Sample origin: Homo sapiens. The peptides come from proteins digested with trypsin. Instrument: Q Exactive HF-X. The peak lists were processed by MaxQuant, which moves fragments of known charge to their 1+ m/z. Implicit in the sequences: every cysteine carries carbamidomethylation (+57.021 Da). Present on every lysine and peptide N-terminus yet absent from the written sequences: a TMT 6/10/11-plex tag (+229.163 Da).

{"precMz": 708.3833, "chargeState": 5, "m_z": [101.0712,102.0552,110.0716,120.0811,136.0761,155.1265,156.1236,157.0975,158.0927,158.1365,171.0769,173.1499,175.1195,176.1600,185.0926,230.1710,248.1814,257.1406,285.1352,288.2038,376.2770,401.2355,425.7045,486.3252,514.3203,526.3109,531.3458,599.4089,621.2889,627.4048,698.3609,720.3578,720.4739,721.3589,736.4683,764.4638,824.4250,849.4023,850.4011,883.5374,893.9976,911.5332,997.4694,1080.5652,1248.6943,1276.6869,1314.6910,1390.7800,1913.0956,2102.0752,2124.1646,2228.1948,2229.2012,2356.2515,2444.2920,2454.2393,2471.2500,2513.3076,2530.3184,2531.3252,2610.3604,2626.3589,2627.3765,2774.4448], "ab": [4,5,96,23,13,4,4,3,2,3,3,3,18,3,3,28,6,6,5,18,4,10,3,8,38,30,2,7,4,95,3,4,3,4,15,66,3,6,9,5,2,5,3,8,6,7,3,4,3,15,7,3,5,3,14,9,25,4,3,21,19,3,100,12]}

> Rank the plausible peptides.
GNLLHFPSSQGEEEKEKLEGDHTIR (99%)

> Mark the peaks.
101.0712 is imm. Q, 102.0552 is imm. E, 110.0716 is imm. H, 120.0811 is imm. F, 157.0975 is int PS-CO, 158.0927 is y1-NH3, 175.1195 is y1, 185.0926 is int PS, 230.1710 is tag ion, 257.1406 is int HF-CO, 285.1352 is int HF, 288.2038 is y2, 401.2355 is b2, 486.3252 is a3, 514.3203 is b3, 526.3109 is y4, 599.4089 is a4, 627.4048 is b4, 698.3609 is y6, 736.4683 is a5, 764.4638 is b5, 883.5374 is a6, 911.5332 is b6, 1913.0956 is y12, 2228.1948 is y15, 2229.2012 is y15 M+1, 2356.2515 is y16, 2513.3076 is y18-NH3, 2530.3184 is y18, 2610.3604 is y19-NH3, 2627.3765 is y19, 2774.4448 is y20

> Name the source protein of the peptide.
TP53-binding protein 1 (TP53BP1, Q12888), residues 1060 to 1084.

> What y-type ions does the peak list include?
y1, y2, y4, y6, y12, y15, y16, y18, y19 and y20.